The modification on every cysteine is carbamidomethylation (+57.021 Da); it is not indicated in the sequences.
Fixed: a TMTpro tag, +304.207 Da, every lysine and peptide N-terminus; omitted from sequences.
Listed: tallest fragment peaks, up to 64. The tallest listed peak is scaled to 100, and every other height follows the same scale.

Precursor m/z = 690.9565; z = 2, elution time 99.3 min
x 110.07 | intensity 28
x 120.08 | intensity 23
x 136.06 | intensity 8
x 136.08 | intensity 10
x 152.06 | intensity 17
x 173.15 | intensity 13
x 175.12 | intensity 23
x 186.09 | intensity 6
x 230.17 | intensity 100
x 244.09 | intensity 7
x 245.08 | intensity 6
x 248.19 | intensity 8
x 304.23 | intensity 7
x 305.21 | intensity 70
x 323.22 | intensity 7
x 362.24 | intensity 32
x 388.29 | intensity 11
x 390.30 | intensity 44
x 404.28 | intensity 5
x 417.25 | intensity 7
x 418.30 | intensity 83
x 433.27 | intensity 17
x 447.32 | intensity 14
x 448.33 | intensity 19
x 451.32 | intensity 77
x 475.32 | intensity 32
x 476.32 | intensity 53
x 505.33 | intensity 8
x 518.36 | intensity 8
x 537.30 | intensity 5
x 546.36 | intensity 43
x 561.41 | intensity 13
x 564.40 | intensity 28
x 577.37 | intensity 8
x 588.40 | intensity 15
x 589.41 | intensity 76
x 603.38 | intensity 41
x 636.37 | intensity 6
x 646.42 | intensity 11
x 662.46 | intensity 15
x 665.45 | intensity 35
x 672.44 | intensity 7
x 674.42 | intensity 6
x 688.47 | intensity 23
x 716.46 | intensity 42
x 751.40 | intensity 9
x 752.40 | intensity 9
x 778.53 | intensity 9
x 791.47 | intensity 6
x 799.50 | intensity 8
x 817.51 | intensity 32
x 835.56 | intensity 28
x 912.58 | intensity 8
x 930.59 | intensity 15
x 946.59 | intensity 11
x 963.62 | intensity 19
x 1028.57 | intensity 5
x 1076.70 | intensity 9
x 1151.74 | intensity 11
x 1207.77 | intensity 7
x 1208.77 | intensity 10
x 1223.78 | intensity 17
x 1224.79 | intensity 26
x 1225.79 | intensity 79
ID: LQGLTLK, firm, 99%
Modified residues: only the fixed ones | Theoretical neutral mass: 1379.8997 Da | Precursor error: -0.9 ppm | Backbone bonds with an ion: 6 of 6 | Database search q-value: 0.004 | Source protein: Glutamate receptor ionotropic, delta-1 (GRID1, Q9ULK0) | Taxon: Homo sapiens | Residues the ladder does not order: none
Fragment matches:
| m/z | ion |
|---|---|
| 305.21 | cleaved tag |
| 390.30 | a1 |
| 418.30 | b1 |
| 451.32 | y1 |
| 518.36 | a2 |
| 546.36 | b2 |
| 564.40 | y2 |
| 603.38 | b3 |
| 665.45 | y3 |
| 688.47 | a4 |
| 716.46 | b4 |
| 778.53 | y4 |
| 799.50 | b5-H2O |
| 817.51 | b5 |
| 835.56 | y5 |
| 912.58 | b6-H2O |
| 930.59 | b6 |
| 946.59 | y6-NH3 |
| 963.62 | y6 |

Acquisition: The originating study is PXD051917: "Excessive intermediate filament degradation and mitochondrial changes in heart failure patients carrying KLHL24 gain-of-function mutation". Sample: Homo sapiens. Enzymatic digestion was performed using trypsin. Note that the data were acquired on Orbitrap Exploris 480 with HCD fragmentation.